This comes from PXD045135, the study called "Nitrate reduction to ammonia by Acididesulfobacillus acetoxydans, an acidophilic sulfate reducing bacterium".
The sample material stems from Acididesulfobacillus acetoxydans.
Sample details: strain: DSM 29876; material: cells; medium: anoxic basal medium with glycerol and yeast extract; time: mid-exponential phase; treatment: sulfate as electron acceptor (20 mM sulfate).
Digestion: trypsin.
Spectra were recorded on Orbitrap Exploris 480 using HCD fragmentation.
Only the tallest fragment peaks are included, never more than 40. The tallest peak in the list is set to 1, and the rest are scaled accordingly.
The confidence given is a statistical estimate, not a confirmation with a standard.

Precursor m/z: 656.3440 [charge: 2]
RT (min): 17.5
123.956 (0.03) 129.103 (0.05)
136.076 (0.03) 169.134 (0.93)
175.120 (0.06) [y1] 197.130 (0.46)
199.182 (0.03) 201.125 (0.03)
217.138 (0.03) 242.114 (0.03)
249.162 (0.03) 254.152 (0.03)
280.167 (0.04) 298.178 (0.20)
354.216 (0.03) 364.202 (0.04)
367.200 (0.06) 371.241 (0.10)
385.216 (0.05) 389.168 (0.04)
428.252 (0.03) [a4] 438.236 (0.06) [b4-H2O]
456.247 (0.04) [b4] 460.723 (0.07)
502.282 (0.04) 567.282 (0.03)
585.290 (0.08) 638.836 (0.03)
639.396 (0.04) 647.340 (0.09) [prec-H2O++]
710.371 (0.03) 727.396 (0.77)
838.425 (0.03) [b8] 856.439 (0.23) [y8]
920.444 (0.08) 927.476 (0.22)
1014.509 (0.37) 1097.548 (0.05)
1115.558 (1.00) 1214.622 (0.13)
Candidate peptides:
- KETPMGPPLADR [90%]
Calculated mass: 1310.6653 Da | Precursor mass error: +6.2 ppm | Share of listed intensity explained: 9% | Bonds covered: 3 of 11 | From protein: Methylene-fatty-acyl-phospholipid synthase/demethylmenaquinone methyltransferase (DEACI_2567, A0A8S0XC23) | Position in protein: 154-165 | Species: Acididesulfobacillus acetoxydans | Order not fixed by the main ion series: K1-P4, M5-P8, L9-D11